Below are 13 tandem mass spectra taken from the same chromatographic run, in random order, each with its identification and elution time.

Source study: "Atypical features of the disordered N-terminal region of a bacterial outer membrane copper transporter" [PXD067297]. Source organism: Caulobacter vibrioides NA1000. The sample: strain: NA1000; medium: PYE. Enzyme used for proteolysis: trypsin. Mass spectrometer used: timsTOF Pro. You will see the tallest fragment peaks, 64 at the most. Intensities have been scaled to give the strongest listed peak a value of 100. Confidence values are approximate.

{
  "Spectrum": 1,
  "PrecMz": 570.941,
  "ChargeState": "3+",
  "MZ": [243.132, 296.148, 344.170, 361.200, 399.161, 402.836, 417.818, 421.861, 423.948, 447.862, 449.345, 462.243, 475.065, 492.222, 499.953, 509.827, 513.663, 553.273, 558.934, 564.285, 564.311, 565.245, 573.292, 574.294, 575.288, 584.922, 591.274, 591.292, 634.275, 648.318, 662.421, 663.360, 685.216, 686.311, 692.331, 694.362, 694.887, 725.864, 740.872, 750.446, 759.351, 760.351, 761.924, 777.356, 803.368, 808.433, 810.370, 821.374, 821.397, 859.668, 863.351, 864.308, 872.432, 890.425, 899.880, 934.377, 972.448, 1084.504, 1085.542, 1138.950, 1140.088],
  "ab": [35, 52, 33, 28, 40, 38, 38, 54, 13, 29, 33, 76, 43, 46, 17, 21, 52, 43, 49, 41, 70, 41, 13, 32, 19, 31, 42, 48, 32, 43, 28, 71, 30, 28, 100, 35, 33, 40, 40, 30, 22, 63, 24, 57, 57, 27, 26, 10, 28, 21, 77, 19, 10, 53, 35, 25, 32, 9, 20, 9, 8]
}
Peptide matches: {"ETDRFAGLETETWR": "99%"}
Peak annotations: 692.331 = y5+, 462.243 = y3+, 760.351 = b13-NH3++, 777.356 = b7+, 803.368 = y6-H2O+, 890.425 = b8+, 296.148 = y4++, 591.292 = y4+, 740.872 = y12++, 344.170 = y2-NH3+, 361.200 = y2+, 759.351 = b7-H2O+, 821.374 = y6+, 872.432 = b8-H2O+
tR = 33.8 min

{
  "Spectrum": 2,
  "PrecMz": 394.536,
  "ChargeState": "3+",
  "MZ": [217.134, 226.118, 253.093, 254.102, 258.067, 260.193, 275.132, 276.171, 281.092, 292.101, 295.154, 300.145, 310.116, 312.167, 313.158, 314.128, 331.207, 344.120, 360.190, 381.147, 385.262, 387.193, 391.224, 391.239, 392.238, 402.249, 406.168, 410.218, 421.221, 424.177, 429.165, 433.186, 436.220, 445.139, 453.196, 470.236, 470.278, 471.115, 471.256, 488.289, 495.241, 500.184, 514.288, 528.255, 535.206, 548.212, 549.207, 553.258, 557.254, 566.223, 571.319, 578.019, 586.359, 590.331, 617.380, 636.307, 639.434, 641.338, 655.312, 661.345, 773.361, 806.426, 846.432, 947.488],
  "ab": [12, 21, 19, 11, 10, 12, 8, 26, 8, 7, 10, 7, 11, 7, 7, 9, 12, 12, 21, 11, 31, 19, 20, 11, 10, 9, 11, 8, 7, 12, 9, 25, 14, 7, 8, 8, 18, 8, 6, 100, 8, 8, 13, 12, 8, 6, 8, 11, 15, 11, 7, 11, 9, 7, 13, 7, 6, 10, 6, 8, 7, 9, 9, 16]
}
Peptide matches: {"HPTDDKPPFK": "99%"}
Peak annotations: 488.289 = y4+, 276.171 = y2-H2O+, 433.186 = b4-H2O+, 470.278 = y4-H2O+, 947.488 = y8+, 566.223 = b5+, 391.239 = y3+, 846.432 = y7+, 429.165 = PTDD internal, 773.361 = b7-H2O+, 548.212 = b5-H2O+
tR = 12.2 min

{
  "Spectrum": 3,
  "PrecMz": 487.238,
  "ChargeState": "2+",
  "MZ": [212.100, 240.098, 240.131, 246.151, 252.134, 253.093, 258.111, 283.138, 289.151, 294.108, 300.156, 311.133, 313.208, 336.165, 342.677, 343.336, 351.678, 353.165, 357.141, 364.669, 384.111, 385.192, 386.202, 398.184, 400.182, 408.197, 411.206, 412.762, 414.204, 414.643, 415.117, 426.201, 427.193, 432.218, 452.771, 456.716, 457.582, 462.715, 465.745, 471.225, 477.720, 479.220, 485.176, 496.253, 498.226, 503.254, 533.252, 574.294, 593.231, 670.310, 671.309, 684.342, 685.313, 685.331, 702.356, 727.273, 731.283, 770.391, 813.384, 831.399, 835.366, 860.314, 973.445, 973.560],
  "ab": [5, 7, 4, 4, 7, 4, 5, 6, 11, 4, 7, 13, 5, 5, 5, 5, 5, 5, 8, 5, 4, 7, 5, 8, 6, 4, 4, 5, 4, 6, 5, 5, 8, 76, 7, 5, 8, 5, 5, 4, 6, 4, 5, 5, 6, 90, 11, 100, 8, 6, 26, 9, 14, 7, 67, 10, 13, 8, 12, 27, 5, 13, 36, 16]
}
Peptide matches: {"AAEQAAGEAR": "99%"}
Peak annotations: 574.294 = y6+, 503.254 = y5+, 432.218 = y4+, 702.356 = y7+, 831.399 = y8+, 813.384 = y8-H2O+, 684.342 = y7-H2O+, 685.331 = y7-NH3+, 240.098 = EQ-H2O internal, 252.134 = y5++, 400.182 = b4+, 351.678 = y7++, 258.111 = EQ internal, 342.677 = y7-H2O++, 414.204 = y4-H2O+, 471.225 = b5+
tR = 8.3 min

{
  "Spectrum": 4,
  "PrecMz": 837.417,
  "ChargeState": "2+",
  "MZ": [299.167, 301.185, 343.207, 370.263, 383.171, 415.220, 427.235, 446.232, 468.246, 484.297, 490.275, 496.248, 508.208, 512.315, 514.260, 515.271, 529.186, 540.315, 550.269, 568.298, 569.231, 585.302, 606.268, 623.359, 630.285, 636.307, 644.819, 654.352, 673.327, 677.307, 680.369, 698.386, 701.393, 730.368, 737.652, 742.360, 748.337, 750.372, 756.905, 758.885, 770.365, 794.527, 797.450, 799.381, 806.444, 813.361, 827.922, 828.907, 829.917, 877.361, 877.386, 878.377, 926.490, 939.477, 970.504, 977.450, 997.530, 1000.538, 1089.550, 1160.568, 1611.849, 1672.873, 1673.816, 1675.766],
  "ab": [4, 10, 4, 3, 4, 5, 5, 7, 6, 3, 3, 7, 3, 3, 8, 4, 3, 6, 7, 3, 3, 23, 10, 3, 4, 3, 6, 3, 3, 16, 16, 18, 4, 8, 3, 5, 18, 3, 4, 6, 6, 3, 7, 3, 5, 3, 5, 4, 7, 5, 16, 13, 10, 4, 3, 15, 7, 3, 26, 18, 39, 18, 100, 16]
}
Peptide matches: {"SAGLGQALVEAAC(+57.02)EAAR": "99%"}
Peak annotations: 1673.816 = precursor+, 1089.550 = y10+, 585.302 = b7+, 698.386 = b8+, 1160.568 = y11+, 748.337 = y7+, 677.307 = y6+, 680.369 = b8-H2O+, 877.386 = y8+, 926.490 = b10+, 606.268 = y5+, 514.260 = b6+, 997.530 = b11+, 797.450 = b9+, 446.232 = y4+, 496.248 = b6-H2O+, 644.819 = y12++, 828.907 = precursor-NH3++, 673.327 = y13++, 636.307 = y12-NH3++
tR = 45.9 min

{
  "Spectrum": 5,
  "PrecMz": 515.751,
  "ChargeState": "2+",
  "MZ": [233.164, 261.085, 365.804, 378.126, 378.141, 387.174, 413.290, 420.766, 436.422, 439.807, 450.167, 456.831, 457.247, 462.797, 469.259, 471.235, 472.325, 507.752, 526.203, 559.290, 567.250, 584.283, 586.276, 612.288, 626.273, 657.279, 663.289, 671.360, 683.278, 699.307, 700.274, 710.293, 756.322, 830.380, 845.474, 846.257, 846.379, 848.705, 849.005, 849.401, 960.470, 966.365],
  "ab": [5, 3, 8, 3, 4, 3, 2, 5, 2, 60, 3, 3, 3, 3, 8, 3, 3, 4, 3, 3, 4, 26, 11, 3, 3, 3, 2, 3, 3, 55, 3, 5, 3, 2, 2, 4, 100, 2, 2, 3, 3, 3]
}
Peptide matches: {"ALFDDFFR": "98%"}
Peak annotations: 846.379 = y6+, 699.307 = y5+, 584.283 = y4+, 469.259 = y3+, 567.250 = y4-NH3+, 471.235 = y7-H2O++
tR = 50.9 min

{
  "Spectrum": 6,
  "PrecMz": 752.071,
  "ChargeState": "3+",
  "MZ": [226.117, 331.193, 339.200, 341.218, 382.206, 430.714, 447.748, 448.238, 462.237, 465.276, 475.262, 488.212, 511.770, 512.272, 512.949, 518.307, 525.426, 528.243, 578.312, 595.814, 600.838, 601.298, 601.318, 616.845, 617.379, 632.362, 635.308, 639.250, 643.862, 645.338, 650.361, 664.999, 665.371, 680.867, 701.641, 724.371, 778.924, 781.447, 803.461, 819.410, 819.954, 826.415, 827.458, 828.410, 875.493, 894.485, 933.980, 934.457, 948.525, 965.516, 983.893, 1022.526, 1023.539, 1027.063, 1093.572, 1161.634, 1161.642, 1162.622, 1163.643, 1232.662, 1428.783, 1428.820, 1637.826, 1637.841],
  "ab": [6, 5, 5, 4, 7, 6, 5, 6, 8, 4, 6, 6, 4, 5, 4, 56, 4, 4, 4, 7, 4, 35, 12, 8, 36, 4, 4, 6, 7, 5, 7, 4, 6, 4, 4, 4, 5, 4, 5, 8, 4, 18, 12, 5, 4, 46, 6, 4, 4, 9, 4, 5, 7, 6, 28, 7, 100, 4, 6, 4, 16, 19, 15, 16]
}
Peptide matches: {"AMGVELPQPVAPVANYVPFVR": "99%"}
Peak annotations: 1161.642 = y10+, 518.307 = y4+, 894.485 = y7+, 617.379 = y5+, 601.298 = b6+, 1093.572 = b11+, 826.415 = b8+, 1637.841 = b16+, 1428.783 = y13+, 827.458 = y15++, 965.516 = y8+, 616.845 = y11++, 382.206 = y6-NH3++, 226.117 = PQ internal, 488.212 = b5+, 447.748 = y7++, 1022.526 = b10+, 339.200 = LPQ internal, 778.924 = y14++, 948.525 = y17++, 875.493 = y16-NH3++, 1232.662 = y11+
tR = 56.0 min

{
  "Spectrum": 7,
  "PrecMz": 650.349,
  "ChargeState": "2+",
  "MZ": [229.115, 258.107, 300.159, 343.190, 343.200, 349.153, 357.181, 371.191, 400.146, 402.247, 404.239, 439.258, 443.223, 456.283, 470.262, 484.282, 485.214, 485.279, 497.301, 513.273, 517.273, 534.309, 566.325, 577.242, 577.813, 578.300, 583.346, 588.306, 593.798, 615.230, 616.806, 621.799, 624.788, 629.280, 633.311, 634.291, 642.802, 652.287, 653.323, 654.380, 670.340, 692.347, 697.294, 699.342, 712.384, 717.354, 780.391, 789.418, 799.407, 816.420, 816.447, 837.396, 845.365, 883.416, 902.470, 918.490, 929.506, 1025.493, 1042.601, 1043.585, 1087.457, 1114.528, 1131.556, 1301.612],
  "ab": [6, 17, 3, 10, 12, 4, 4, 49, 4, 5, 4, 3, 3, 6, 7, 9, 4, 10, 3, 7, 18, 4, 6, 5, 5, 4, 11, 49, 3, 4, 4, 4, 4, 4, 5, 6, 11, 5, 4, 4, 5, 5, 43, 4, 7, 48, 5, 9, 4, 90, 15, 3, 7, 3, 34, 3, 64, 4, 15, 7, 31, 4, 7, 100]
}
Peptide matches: {"GAEIIVEADQVR": "99%"}
Peak annotations: 816.420 = y7+, 929.506 = y8+, 588.306 = y5+, 371.191 = b4+, 717.354 = y6+, 517.273 = y4+, 258.107 = b3+, 1042.601 = y9+, 343.200 = a4+, 583.346 = b6+, 484.282 = b5+, 712.384 = b7+, 456.283 = a5+, 402.247 = y3+, 577.813 = y10-NH3++, 699.342 = y6-H2O+, 799.407 = y7-NH3+
tR = 31.3 min

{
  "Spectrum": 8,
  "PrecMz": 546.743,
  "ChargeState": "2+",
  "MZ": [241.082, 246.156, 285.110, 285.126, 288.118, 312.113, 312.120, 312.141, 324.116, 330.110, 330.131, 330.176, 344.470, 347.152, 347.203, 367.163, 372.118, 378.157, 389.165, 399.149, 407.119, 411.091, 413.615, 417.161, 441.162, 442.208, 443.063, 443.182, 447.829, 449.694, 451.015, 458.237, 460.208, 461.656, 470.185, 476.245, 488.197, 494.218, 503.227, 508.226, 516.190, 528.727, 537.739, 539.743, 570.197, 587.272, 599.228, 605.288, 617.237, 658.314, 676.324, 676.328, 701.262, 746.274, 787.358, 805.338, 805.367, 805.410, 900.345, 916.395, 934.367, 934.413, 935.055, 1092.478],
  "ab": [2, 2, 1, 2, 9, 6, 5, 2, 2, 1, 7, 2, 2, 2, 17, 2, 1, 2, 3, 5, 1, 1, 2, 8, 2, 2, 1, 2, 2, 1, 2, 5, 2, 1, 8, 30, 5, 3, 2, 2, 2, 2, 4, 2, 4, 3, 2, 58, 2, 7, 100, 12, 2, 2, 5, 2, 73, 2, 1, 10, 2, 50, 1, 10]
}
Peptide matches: {"SAEEAEETAR": "99%"}
Peak annotations: 805.367 = y7+, 605.288 = y5+, 934.413 = y8+, 476.245 = y4+, 347.203 = y3+, 676.328 = y6+, 916.395 = y8-H2O+, 1092.478 = precursor+, 288.118 = b3+, 470.185 = b5-H2O+, 417.161 = b4+, 658.314 = y6-H2O+, 330.131 = AEE internal, 488.197 = b5+, 787.358 = y7-H2O+, 458.237 = y4-H2O+, 399.149 = b4-H2O+, 312.120 = AEE-H2O internal, 537.739 = precursor-H2O++, 587.272 = y5-H2O+, 389.165 = a4+, 494.218 = y9-H2O++, 246.156 = y2+, 503.227 = y9++, 617.237 = b6+, 330.176 = y3-NH3+, 599.228 = b6-H2O+
tR = 9.2 min

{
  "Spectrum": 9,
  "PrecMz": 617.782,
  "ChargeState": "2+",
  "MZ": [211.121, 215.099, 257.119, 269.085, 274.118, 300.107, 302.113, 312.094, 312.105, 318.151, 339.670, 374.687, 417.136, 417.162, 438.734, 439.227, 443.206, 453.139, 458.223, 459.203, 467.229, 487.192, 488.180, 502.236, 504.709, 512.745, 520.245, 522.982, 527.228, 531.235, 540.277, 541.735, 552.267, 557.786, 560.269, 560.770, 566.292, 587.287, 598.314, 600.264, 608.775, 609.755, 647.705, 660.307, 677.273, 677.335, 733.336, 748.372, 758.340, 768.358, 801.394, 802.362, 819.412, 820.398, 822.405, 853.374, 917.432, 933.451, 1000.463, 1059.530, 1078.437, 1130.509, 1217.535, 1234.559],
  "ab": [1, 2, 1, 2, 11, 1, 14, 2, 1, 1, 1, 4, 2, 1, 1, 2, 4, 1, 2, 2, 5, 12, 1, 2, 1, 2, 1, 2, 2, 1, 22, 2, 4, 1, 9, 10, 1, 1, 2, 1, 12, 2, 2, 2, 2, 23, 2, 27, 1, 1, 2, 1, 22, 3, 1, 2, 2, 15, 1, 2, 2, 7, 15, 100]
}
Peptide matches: {"DWNAAHTTYR": "99%"}
Peak annotations: 1234.559 = precursor+, 748.372 = y6+, 677.335 = y5+, 540.277 = y4+, 819.412 = y7+, 933.451 = y8+, 302.113 = b2+, 608.775 = precursor-H2O++, 487.192 = b4+, 274.118 = a2+, 560.770 = y9++ isotope, 560.269 = y9++, 467.229 = y8++, 374.687 = y6++, 443.206 = WNAA internal, 801.394 = y7-H2O+, 458.223 = y8-H2O++, 439.227 = y3+, 677.273 = b6-H2O+, 660.307 = y5-NH3+
tR = 17.5 min

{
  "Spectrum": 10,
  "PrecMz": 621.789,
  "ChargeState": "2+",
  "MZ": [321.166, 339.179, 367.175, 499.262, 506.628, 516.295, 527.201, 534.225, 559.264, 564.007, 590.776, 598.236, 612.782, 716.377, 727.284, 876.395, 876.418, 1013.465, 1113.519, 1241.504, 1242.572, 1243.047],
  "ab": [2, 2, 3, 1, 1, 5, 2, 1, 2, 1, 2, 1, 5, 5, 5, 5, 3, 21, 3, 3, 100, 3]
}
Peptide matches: {"AGTHC(+57.02)AEPLMR": "99%"}
Peak annotations: 1242.572 = precursor+, 1013.465 = y8+, 516.295 = y4+, 716.377 = y6+, 612.782 = precursor-H2O++, 727.284 = b7+, 876.418 = y7+, 367.175 = b4+, 527.201 = b5+, 339.179 = a4+, 499.262 = y4-NH3+, 598.236 = b6+
tR = 15.6 min

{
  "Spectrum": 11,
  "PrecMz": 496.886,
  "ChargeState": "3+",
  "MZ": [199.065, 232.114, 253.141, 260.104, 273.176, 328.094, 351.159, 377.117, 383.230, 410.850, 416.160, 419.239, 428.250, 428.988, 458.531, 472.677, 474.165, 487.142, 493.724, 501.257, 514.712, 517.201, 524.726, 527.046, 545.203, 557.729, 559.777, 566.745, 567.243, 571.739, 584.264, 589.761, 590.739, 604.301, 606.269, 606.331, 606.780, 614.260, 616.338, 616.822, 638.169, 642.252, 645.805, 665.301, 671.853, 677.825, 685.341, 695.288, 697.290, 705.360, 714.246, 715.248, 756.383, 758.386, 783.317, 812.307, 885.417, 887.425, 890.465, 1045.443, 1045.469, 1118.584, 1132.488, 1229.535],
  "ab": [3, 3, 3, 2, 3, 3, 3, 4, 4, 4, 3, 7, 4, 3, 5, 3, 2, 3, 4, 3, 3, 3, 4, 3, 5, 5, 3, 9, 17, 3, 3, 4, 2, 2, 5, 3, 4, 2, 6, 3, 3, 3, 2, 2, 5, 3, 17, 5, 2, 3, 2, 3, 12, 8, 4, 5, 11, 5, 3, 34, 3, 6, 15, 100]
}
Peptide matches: {"VC(+57.02)PSC(+57.02)EAEHFPR": "99%"}
Peak annotations: 1229.535 = y10+, 1045.443 = y8+, 685.341 = y5+, 1132.488 = y9+, 756.383 = y6+, 885.417 = y7+, 566.745 = y9++, 419.239 = y3+, 606.269 = y10-H2O++, 545.203 = PSC(+57.02)EA internal, 557.729 = y9-H2O++, 695.288 = y11++, 715.248 = b6-H2O+, 232.114 = a2+, 514.712 = y8-NH3++, 474.165 = PSC(+57.02)E internal, 260.104 = b2+
tR = 20.0 min

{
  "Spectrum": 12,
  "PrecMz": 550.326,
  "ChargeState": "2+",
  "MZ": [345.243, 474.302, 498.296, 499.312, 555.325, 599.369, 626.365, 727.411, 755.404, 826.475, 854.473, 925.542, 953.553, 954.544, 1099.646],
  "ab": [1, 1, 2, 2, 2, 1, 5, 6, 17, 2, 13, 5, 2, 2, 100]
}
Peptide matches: {"RIVEGAEVVK": "99%"}
Peak annotations: 1099.646 = precursor+, 755.404 = b7+, 854.473 = b8+, 727.411 = a7+, 626.365 = b6+, 925.542 = y9-H2O+, 826.475 = a8+, 953.553 = b9+, 555.325 = b5+, 498.296 = b4+, 345.243 = y3+
tR = 17.0 min

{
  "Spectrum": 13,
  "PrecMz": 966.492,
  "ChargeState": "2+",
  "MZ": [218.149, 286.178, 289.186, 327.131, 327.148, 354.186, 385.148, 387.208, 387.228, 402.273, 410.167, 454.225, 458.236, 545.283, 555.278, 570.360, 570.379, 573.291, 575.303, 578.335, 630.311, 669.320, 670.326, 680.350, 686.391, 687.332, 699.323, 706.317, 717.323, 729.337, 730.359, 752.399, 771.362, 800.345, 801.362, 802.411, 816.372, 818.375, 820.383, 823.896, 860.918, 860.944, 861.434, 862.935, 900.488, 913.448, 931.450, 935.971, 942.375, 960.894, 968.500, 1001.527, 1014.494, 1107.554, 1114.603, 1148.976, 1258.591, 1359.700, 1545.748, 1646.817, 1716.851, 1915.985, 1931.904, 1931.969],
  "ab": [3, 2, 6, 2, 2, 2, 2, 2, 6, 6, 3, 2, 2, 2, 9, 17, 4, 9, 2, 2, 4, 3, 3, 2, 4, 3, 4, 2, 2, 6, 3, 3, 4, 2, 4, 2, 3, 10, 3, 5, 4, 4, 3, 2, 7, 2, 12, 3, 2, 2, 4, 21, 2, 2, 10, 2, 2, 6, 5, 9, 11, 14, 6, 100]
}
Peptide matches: {"TLATGEGGMLTTNDPALAAK": "99%"}
Peak annotations: 1931.969 = precursor+, 1001.527 = y10+, 570.360 = y6+, 931.450 = b10+, 1114.603 = y11+, 818.375 = b9+, 555.278 = b6-H2O+, 573.291 = b6+, 1646.817 = y17+, 900.488 = y9+, 289.186 = y3+, 402.273 = y4+, 1359.700 = y14+, 387.228 = b4+, 1545.748 = y16+, 823.896 = y17++, 630.311 = b7+, 218.149 = y2+, 687.332 = b8+, 669.320 = b8-H2O+, 286.178 = b3+, 680.350 = y14++, 800.345 = b9-H2O+, 1014.494 = b11-H2O+, 913.448 = b10-H2O+, 327.131 = NDP internal
tR = 35.1 min